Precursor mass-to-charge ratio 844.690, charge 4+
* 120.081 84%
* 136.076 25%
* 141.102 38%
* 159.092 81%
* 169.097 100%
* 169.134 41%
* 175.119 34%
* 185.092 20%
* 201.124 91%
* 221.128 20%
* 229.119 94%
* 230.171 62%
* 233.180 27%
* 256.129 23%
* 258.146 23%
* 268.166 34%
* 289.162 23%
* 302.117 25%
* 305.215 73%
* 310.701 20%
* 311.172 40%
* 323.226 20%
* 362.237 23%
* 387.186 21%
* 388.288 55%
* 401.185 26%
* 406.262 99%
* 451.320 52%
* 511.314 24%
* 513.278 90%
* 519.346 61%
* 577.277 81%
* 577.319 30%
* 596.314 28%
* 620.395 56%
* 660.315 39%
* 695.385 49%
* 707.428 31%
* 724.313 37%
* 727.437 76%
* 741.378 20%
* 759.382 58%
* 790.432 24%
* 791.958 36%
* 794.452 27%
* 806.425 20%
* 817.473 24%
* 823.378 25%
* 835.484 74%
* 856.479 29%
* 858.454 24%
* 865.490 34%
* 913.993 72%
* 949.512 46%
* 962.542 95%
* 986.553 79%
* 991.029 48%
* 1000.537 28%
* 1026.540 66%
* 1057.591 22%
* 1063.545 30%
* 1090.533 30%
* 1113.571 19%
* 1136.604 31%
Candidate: (tmtpro)-TITSQWK(tmtpro)EEDATLSSPAVVM(ox)PTM(ox)GR
Confidence in the match: very high, 99%
PTMs: a TMTpro tag on the N-terminus, a TMTpro tag on K7, oxidation on M20 and oxidation on M23
Calculated monoisotopic mass: 3374.7347 Da
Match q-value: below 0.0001
Protein's organism: Homo sapiens
Order not shown by the fragments: W6-K7, T12-S15, P16-V18, P21-G24
Interpreted peaks: 159.092 imm. W | 175.119 y1 | 256.129 internal-SPA | 268.166 internal-PAV | 305.215 whole tag | 406.262 b1 | 513.278 y5-64 | 519.346 b2 | 577.277 y5 | 620.395 b3 | 660.315 y6-64 | 707.428 b4 | 724.313 y6 | 727.437 b7^2+ | 759.382 y7-64 | 791.958 b8^2+ | 806.425 internal-K(tmtpro)EED | 817.473 b5-18 | 823.378 y7 | 835.484 b5 | 856.479 b9^2+ | 858.454 y8-64 | 913.993 b10^2+ | 949.512 b11^2+ | 991.029 b12-18^2+ | 1026.540 y10-64 | 1090.533 y10 | 1113.571 y11-64

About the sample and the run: The sample material stems from Homo sapiens. Sample details: strain: LNCaP; material: nuclear lysate. Digestion enzyme: trypsin. These are HCD spectra acquired on Orbitrap Exploris 480.